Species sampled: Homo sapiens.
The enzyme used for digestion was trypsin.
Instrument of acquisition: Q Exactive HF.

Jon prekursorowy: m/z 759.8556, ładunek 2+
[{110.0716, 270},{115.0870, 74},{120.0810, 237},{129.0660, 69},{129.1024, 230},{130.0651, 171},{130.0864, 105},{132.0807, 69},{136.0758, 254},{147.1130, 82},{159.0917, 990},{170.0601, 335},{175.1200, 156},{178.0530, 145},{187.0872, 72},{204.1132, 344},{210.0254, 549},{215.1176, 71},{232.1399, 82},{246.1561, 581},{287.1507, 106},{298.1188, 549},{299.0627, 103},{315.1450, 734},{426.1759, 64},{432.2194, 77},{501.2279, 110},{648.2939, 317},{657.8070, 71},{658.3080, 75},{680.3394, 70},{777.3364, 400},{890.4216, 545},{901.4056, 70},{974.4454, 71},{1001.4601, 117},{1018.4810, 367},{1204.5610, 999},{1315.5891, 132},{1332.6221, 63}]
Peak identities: 175.1200: y1, 246.1561: y2, 432.2194: y4, 648.2939: y6, 777.3364: y7, 890.4216: y8, 1018.4810: y9, 1204.5610: y10, 1332.6221: y11, 315.1450: b2, 501.2279: b3, 1001.4601: y9-NH3, 1315.5891: y11-NH3, 657.8070: y11-H2O²⁺, 298.1188: b2-NH3, 287.1507: a2, 159.0917: imm. W, 658.3080: y11-H2O²⁺ M+1
Best match: WQWQLESEADAR (firm)
Modified residues: none; Molecular formula: C67H95N19O22; Theoretical neutral mass: 1517.6899 Da; Precursor mass error: +4.4 ppm; Protein: Trichohyalin (TCHH, Q07283); Position in protein: 704-715; Species: Homo sapiens